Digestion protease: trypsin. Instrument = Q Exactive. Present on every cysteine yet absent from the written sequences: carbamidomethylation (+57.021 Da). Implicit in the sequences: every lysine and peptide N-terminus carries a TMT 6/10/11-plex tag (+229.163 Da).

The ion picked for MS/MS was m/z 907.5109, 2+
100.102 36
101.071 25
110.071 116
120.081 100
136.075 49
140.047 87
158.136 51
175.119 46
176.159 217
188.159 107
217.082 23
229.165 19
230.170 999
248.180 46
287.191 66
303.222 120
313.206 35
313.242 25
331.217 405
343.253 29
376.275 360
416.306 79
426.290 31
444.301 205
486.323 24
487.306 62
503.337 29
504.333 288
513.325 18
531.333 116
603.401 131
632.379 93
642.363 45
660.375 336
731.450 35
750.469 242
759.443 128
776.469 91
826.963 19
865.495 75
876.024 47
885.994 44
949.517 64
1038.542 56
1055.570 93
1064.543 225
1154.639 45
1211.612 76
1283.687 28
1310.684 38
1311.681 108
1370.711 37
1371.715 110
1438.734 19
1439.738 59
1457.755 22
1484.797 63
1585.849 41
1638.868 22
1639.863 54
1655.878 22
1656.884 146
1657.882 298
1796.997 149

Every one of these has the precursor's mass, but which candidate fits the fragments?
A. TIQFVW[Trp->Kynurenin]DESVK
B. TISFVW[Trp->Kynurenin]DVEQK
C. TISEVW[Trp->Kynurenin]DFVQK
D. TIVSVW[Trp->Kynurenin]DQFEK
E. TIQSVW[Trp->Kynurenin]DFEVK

Candidate C. Ion matches (b and y): 5 for A, 9 for B, 19 for C, 5 for D and 5 for E.

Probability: 90%
Labelled peaks: intact tag at 230.17, b1+ at 331.22, y1+ at 376.28, b4+ at 660.38, y2+ at 504.33, y4+ at 750.47, b7+ at 1064.54, b2+ at 444.30, y3+ at 603.40, b5+ at 759.44, a1+ at 303.22, b3+ at 531.33, F immonium at 120.08, a4+ at 632.38, y6+ at 1055.57, a2+ at 416.31, b8+ at 1211.61, y5+ at 865.50, b6+ at 949.52, y2-NH3+ at 487.31, y6-NH3+ at 1038.54, y7+ at 1154.64, b4-H2O+ at 642.36, b9+ at 1310.68, y9+ at 1370.71, a5+ at 731.45, b2-H2O+ at 426.29, a3+ at 503.34, y8+ at 1283.69, Q immonium at 101.07, y2-H2O+ at 486.32, SE internal at 217.08, b10+ at 1438.73, b3-H2O+ at 513.33